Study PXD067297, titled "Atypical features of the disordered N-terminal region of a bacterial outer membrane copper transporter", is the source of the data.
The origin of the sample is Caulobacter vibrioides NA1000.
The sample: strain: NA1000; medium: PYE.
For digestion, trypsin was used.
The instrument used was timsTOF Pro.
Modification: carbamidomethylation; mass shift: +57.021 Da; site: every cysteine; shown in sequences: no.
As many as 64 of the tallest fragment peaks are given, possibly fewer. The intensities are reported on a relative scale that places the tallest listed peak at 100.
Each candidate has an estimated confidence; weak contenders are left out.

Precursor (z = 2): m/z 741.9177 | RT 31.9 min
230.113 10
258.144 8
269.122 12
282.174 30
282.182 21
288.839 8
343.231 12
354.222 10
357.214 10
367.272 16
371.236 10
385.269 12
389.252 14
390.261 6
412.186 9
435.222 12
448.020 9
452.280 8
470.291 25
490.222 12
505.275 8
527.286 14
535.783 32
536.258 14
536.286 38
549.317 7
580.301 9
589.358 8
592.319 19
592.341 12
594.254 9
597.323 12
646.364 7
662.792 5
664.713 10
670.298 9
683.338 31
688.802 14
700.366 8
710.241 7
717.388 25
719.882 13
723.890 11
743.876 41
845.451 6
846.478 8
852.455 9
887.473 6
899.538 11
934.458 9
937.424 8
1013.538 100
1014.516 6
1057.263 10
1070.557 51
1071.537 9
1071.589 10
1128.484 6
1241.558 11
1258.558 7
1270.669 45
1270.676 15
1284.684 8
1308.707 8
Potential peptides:
#1 IVSIGPAQAQETIR | 0.99
PTMs: none
Error: +0.4 ppm
Bonds covered: 8 of 13
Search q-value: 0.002
Precursor neutral mass: 1481.821 Da
Cleavage: one end was not made by the enzyme
Fragment annotation:
y9+: 1013.538
y10+: 1070.557
y10++ 13C: 536.286
y10++: 535.783
y6+: 717.388
b5+: 470.291
b3-H2O+: 282.182
y11++: 592.319
y12+: 1270.676
y3+: 389.252
internal-VSIG: 357.214
y3-H2O+: 371.236
b13+: 1308.707
internal-SIG: 258.144
b5-H2O+: 452.280
y6-NH3+: 700.366
y7+: 845.451